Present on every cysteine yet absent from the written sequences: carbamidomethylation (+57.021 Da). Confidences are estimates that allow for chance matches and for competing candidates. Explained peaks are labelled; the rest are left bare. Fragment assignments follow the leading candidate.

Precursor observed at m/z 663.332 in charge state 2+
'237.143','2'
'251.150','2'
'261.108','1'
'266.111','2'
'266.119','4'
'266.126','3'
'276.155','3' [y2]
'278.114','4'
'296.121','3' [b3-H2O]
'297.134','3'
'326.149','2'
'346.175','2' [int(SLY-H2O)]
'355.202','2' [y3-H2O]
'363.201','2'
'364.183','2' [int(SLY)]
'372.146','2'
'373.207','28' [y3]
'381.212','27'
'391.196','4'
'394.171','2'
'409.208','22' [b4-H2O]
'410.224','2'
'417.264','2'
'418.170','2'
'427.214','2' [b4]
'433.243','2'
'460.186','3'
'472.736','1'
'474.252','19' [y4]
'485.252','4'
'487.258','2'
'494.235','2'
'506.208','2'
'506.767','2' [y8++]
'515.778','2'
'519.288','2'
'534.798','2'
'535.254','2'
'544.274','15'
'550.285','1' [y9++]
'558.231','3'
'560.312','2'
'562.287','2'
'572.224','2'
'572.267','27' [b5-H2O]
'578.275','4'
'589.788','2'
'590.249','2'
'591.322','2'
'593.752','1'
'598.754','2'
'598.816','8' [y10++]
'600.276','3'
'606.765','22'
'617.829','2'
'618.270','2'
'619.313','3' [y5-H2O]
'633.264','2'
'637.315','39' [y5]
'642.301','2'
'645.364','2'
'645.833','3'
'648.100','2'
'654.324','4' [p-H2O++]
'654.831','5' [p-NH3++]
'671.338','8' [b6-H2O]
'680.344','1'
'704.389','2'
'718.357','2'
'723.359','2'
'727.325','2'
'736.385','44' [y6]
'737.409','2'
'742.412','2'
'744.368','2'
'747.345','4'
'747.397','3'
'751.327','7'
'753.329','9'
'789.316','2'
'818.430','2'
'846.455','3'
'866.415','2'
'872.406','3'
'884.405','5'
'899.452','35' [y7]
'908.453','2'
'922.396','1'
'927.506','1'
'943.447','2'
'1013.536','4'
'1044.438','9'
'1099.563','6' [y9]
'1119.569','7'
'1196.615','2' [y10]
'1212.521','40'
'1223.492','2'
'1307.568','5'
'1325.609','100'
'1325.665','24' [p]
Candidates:
#1 EPSLYVYTPEK: confident
Molecular formula: C62H92N12O20
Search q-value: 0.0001
Organism: Akkermansia muciniphila

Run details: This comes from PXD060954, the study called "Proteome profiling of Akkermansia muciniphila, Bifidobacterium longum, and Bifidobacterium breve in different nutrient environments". This sample is of Akkermansia muciniphila ATCC BAA-835 origin. Recorded for this sample: strain: ATCC BAA-835; treatment: monoculture; medium: BHI base medium; material: cell pellet; time: 24 h. Digestion: trypsin. Spectra were acquired on timsTOF Pro.